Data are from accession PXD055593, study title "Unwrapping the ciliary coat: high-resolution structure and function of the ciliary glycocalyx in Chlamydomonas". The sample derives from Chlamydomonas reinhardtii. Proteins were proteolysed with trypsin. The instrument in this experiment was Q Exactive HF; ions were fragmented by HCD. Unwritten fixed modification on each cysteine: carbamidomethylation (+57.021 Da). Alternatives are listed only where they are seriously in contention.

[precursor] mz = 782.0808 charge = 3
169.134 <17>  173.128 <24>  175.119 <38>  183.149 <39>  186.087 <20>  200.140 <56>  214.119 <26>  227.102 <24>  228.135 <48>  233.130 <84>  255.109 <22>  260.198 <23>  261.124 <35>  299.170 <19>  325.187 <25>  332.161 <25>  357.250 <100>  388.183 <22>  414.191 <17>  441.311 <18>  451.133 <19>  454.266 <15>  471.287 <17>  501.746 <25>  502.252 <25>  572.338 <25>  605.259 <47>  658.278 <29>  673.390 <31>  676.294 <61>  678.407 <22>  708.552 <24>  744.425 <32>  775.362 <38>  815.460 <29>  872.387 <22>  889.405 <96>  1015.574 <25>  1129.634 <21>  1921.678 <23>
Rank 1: PYAGTDAVNIAAANSLAATTNPLK
Confidence: 99%
Runners-up: n/a
Share of listed intensity explained: 74%
Measured neutral mass: 2343.221 Da
Specificity: one end was not made by the enzyme
Identified fragments: 186.087 -> int. AN; 200.140 -> int. NI-CO; 214.119 -> int. VN; 228.135 -> int. NI; 233.130 -> a2; 260.198 -> y2; 261.124 -> b2; 299.170 -> int. NIA; 325.187 -> int. NPL; 332.161 -> b3; 357.250 -> y3; 388.183 -> int. ATTN; 454.266 -> y4-NH3; 471.287 -> y4; 572.338 -> y5; 605.259 -> b6; 658.278 -> b7-H2O; 673.390 -> y6; 676.294 -> b7; 744.425 -> y7; 775.362 -> b8; 815.460 -> y8; 872.387 -> b9-NH3; 889.405 -> b9; 1015.574 -> y10; 1129.634 -> y11